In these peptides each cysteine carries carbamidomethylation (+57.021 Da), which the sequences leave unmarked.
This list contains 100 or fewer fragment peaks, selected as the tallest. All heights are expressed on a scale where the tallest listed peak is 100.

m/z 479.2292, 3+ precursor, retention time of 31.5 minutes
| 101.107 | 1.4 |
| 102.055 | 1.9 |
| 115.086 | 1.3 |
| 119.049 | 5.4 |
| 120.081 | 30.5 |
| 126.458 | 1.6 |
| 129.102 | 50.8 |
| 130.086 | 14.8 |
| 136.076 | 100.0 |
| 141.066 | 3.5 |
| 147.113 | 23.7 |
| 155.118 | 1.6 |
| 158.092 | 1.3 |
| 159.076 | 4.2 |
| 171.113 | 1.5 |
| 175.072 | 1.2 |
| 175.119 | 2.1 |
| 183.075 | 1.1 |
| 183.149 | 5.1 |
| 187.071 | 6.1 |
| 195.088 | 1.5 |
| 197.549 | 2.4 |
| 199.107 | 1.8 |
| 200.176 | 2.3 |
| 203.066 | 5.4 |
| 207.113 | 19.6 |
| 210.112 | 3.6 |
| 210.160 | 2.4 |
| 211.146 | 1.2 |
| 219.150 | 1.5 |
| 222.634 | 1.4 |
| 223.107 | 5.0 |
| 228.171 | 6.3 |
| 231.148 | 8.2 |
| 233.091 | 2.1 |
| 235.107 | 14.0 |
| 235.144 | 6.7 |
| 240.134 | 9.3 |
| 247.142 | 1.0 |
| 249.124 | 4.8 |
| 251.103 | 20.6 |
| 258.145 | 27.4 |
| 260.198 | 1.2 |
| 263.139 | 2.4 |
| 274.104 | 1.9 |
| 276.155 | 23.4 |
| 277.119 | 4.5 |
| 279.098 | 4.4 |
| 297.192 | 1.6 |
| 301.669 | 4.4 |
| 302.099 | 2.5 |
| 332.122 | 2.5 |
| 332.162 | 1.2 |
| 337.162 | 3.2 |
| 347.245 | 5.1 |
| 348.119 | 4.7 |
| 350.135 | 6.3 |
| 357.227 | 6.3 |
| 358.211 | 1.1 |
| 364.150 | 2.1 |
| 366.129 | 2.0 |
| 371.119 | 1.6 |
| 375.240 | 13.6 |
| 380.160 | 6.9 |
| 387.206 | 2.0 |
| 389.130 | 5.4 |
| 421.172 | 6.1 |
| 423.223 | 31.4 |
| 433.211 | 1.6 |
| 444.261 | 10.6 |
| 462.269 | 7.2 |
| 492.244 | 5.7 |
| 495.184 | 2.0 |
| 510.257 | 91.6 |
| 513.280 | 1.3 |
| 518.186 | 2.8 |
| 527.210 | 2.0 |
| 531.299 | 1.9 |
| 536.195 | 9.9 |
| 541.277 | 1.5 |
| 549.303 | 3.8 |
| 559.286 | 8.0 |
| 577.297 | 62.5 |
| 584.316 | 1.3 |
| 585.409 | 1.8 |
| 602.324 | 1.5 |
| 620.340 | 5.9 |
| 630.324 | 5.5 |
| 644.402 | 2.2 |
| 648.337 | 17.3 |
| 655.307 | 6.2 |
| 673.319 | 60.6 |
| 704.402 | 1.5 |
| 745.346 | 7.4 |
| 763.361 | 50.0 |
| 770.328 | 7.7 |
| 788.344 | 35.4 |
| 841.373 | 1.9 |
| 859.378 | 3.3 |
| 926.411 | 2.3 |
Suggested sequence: KVFSDADYSFEK
How sure: almost certain
Also possible: none
Mods: none; Monoisotopic mass: 1434.6667 Da; Error: -0.7 ppm; Intensity explained: 89%; Backbone bonds with an ion: 10 of 11; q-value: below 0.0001; From protein: Clustered mitochondria protein homolog (CLU1, A0A8S8ZTN5); Order taken from the database: K1-V2
Annotated peaks: a1 (101.107) | immonium E (102.055) | immonium F (120.081) | y1-18 (129.102) | y1-17 (130.086) | immonium Y (136.076) | y1 (147.113) | internal DA-28 (159.076) | internal SD-28 (175.072) | internal DA (187.071) | a2 (200.176) | internal SD (203.066) | internal FS-28 (207.113) | b2-18 (210.160) | b2-17 (211.146) | internal VF-28 (219.150) | b4-18^2 (222.634) | internal YS-28 (223.107) | b2 (228.171) | internal YS-18 (233.091) | internal FS (235.107) | internal VF (247.142) | internal FE-28 (249.124) | internal YS (251.103) | y2-18 (258.145) | internal SDA (274.104) | y2 (276.155) | internal FE (277.119) | internal DY (279.098) | internal DAD (302.099) | internal FSD-18 (332.122) | y5^2 (337.162) | a3 (347.245) | internal DYS-18 (348.119) | internal FSD (350.135) | b3-18 (357.227) | b3-17 (358.211) | internal SFE (364.150) | internal DYS (366.129) | b3 (375.240) | internal SDAD (389.130) | internal FSDA (421.172) | y3 (423.223) | b4-18 (444.261) | b4 (462.269) | y4-18 (492.244) | y4 (510.257) | internal YSFE (527.210) | a5 (549.303) | b5-18 (559.286) | b5 (577.297) | a6 (620.340) | b6-18 (630.324) | b6 (648.337) | y5-18 (655.307) | y5 (673.319) | b7-18 (745.346) | b7 (763.361) | y6-18 (770.328) | y6 (788.344) | y7-18 (841.373) | y7 (859.378)

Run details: The specimen is from Sordaria macrospora. Sample details: strain: R19027 (wild type); genotype: wild type; genome: PRJNA391581; material: mycelium; time: 7 days; medium: BMM liquid medium; method: trypsin digestion, pH 8. Digestion: trypsin.